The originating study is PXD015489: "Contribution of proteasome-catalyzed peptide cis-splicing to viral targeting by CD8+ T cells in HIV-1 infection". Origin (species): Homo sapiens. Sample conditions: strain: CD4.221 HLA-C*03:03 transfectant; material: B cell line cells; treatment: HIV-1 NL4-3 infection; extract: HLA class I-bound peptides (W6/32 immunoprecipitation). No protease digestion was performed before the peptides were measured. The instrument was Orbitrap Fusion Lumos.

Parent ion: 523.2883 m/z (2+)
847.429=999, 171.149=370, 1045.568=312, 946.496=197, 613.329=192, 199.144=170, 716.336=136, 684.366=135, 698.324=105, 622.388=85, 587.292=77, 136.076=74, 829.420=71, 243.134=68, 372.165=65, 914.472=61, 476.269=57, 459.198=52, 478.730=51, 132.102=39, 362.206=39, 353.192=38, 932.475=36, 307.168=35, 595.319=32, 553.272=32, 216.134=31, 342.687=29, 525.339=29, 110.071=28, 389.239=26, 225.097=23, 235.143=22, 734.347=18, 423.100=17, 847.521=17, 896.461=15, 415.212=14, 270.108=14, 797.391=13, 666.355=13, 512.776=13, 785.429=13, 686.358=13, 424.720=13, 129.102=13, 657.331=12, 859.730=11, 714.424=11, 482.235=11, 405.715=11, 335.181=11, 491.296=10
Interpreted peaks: 132.102 = y1, 389.239 = y3, 476.269 = y4, 613.329 = y5, 307.168 = y5^2, 684.366 = y6, 342.687 = y6^2, 847.429 = y7, 946.496 = y8, 199.144 = b2, 362.206 = b3, 657.331 = b6, 785.429 = b7, 914.472 = b8, 243.134 = y2-H2O, 595.319 = y5-H2O, 666.355 = y6-H2O, 829.420 = y7-H2O, 415.212 = y7-H2O^2, 896.461 = b8-H2O, 171.149 = a2, 1045.568 = p, 216.134 = internal SK, 225.097 = internal HS, 335.181 = internal HSK-H2O, 353.192 = internal HSK, 372.165 = internal YAH, 459.198 = internal YAHS, 482.235 = internal HSKE, 110.071 = imm H, 136.076 = imm Y
Suggested sequence: VVYAHSKEL
Chance of being right: 99%
Close rivals: none found
PTMs: none
Theoretical neutral mass: 1044.5604 Da
Error: +1.6 ppm
Bond coverage: 8 of 8
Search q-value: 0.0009
Observed mass: 1044.562 Da